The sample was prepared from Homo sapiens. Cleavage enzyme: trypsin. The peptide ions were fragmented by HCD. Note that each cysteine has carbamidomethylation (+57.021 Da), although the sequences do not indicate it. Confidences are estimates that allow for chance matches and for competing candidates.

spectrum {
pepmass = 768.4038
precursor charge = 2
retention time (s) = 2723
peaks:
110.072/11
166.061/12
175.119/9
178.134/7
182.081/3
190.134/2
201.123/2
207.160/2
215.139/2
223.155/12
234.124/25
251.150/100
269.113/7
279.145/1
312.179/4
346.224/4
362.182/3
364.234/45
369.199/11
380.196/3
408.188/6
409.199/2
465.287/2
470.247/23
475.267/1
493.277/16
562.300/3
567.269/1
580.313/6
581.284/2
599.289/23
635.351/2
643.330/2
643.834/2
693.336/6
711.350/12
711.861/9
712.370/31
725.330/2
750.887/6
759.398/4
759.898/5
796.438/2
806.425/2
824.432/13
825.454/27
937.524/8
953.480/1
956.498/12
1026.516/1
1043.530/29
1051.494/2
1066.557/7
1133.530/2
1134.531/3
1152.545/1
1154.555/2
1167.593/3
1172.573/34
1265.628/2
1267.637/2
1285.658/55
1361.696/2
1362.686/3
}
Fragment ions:
175.119,y(1)
312.179,y(2)
369.199,y(3)
470.247,y(4)
599.289,y(5)
712.370,y(6)
825.454,y(7)
956.498,y(8)
1043.530,y(9)
1172.573,y(10)
1285.658,y(11)
643.330,y(11)++
711.861,y(12)++
251.150,b(2)
364.234,b(3)
493.277,b(4)
580.313,b(5)
711.350,b(6)
824.432,b(7)
937.524,b(8)
1066.557,b(9)
1361.696,b(12)
581.284,y(5)-H2O
1154.555,y(10)-H2O
1267.637,y(11)-H2O
346.224,b(3)-H2O
475.267,b(4)-H2O
562.300,b(5)-H2O
693.336,b(6)-H2O
806.425,b(7)-H2O
223.155,a(2)
796.438,a(7)
759.398,p-H2O++
362.182,internal HLE-H2O
380.196,internal HLE
110.072,imm. H
643.834,y(11)++ 13C
759.898,p-H2O++ 13C
Leading candidate: LHLESMLLETGHR
Confidence: almost certain
Modified residues: none; Monoisotopic mass: 1534.7926 Da; Backbone bonds with an ion: 12 of 12; Organism: Homo sapiens